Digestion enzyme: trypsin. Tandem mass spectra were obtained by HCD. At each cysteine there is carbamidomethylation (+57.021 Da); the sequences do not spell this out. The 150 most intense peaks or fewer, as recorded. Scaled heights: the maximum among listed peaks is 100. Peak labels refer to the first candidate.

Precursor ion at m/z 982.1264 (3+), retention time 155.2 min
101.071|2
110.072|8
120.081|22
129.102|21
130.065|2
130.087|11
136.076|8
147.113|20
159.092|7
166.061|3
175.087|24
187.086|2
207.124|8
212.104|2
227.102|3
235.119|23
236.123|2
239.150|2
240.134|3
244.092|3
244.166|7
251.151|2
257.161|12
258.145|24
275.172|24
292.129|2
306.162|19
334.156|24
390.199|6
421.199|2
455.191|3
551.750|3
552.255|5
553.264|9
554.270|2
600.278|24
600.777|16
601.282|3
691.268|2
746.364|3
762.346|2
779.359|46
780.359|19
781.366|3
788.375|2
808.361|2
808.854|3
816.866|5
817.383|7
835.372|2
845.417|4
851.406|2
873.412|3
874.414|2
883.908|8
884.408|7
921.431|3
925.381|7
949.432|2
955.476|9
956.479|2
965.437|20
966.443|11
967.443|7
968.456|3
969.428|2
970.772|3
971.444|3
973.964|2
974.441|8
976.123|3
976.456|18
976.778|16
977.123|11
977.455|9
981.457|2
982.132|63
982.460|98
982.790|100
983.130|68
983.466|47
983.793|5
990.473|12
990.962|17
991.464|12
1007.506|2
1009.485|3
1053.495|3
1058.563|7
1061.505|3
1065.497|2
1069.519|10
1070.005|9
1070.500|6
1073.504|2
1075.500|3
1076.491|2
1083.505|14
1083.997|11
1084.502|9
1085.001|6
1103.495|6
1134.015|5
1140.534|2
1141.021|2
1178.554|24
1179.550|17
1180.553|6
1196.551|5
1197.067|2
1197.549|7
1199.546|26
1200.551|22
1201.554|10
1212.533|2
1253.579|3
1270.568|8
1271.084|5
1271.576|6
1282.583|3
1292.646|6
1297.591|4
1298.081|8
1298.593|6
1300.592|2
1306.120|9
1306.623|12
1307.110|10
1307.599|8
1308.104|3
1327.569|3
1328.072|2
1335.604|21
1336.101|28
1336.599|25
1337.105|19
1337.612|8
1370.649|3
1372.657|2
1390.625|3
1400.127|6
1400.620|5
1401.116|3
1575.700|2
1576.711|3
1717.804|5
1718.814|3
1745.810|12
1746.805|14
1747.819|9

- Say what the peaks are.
  immonium Q 101.071; immonium H 110.072; immonium F 120.081; y1-H2O 129.102; y1-NH3 130.087; immonium Y 136.076; y1 147.113; immonium W 159.092; y3-NH3 2+ 187.086; internal PH-CO 207.124; internal NP 212.104; internal PE 227.102; internal PH 235.119; internal PH M+1 236.123; internal N(+0.98)Q 244.092; y2-H2O 257.161; y2-NH3 258.145; y2 275.172; a2 306.162; b2 334.156; y3 390.199; internal PHW 421.199; internal PNGEG 455.191; y8 2+ 551.750; y4 553.264; y4 M+1 554.270; y9 2+ 600.278; y9 2+ M+1 600.777; y9 2+ M+2 601.282; y6 779.359; y6 M+1 780.359; y6 M+2 781.366; b15-NH3 2+ 808.361; b15 2+ 816.866; y14 2+ 835.372; b16 2+ 873.412; y15 2+ 883.908; y15 2+ M+1 884.408; y7 965.437; y7 M+1 966.443; y7 M+2 967.443; y17 2+ 969.428; parent-H2O 3+ 976.123; parent-NH3 3+ 976.456; b18 2+ 990.473; b19 2+ 1083.505; b10 1178.554; b10 M+1 1179.550; b10 M+2 1180.553; b21 2+ 1196.551; y9 1199.546; y9 M+1 1200.551; y9 M+2 1201.554; y22 2+ 1270.568; y23-NH3 2+ 1297.591; y23 2+ 1306.120; y23 2+ M+1 1306.623; b23 2+ 1335.604; b23 2+ M+1 1336.101; b23 2+ M+2 1336.599; b23 2+ M+3 1337.105; b24-H2O 2+ 1390.625; b14 1575.700; b14 M+1 1576.711; b16 1745.810; b16 M+1 1746.805; b16 M+2 1747.819

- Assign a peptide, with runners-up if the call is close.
  * FWANFARNGNPNGEGLPHWPEYN(+0.98)QK, near certain

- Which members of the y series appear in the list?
  y1, y2, y3, y4, y6, y7, y8, y9, y14, y15, y17, y22 and y23.

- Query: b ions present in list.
  b2, b10, b14, b15, b16, b18, b19, b21 and b23.

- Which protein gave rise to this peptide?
  Liver carboxylesterase 1 (CES1, P23141), residues 499 to 523.

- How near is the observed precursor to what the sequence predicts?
  The m/z calculates to 982.1232, so the error is +3.3 ppm.